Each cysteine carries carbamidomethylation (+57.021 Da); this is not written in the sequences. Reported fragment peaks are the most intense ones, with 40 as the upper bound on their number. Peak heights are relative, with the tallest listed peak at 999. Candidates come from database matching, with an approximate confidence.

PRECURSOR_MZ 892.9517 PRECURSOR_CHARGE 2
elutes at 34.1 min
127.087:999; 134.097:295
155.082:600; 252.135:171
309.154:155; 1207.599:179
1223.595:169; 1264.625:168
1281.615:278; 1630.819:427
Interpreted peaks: 1207.60 (y13) | 1264.63 (y14) | 1630.82 (y18) | 155.08 (b2) | 127.09 (a2) | 252.14 (internal GPP) | 309.15 (internal GPPG)
What it could be:
1. GPP(+15.99)GPVGPP(+15.99)GLAGPPGESGR	0.10
2. GPP(+15.99)GPVGPPGLAGPP(+15.99)GESGR	0.10
3. GPPGP(+15.99)VGPP(+15.99)GLAGPPGESGR	0.10
4. GPPGP(+15.99)VGPPGLAGPP(+15.99)GESGR	0.10

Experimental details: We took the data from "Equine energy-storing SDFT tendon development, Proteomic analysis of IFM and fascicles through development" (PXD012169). Derived from Equus caballus. Sample conditions: material: superficial digital flexor tendon fascicles; time: 0 days (not weight-bearing). The protein sample was treated with trypsin for digestion. The mass spectrometer was Q Exactive.